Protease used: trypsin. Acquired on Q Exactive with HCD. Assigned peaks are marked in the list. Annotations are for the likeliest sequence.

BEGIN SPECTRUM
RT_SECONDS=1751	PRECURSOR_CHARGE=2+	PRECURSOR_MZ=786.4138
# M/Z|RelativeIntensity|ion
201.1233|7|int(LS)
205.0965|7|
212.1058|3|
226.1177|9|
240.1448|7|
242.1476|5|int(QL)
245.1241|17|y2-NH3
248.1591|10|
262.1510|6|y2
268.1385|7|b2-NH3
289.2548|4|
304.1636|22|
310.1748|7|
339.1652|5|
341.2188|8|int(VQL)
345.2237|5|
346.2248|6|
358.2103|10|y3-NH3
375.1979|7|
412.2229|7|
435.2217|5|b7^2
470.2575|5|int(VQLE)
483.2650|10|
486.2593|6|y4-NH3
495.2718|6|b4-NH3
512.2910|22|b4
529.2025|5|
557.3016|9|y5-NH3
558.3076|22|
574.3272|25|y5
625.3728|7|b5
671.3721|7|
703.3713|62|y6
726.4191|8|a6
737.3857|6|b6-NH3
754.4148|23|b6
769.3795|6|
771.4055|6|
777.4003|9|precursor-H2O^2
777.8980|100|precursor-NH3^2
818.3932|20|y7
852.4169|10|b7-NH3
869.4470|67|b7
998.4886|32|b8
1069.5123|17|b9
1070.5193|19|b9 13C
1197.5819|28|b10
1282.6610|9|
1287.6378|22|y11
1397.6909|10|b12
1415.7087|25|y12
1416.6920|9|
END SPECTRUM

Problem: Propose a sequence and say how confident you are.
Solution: RQVQLEDEAQLSR
Reliability: near certain
Could also be: none close